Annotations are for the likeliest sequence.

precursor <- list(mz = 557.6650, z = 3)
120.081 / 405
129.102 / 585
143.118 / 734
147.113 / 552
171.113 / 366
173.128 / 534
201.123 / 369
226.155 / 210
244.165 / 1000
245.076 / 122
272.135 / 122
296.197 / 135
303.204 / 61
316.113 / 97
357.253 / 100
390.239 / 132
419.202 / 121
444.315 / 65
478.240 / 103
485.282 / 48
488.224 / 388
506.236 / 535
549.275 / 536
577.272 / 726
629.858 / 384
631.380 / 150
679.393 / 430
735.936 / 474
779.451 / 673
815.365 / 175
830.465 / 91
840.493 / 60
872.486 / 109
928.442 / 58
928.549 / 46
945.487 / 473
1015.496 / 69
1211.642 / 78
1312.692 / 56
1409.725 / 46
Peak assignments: y_1-H2O (129.102), y_1 (147.113), a_2 (173.128), b_2 (201.123), b_3-H2O (296.197), y_3 (303.204), y_4 (390.239), y_12 2+ (629.858), y_6 (631.380), y_13 2+ (679.393), y_14 2+ (735.936), y_15 2+ (779.451), b_8 (840.493), y_9 (928.549)
Peptide call: LSLVSRSPSLLQSGVK
ID confidence: 0.99
Precursor error: +0.3 ppm
Bonds covered: 10 of 15
From protein: Myb-binding protein 1A (Mybbp1a, Q7TPV4)
Residues: 1317-1332

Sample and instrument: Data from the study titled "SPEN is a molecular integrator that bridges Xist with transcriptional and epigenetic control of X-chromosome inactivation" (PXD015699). The biological source of the sample is Mus musculus. Sample details: material: nuclear extract; extract: GFP-trap immunoprecipitate. The enzyme used for digestion was trypsin. Mass spectrometer: Q Exactive HF-X. Fragmentation method: HCD.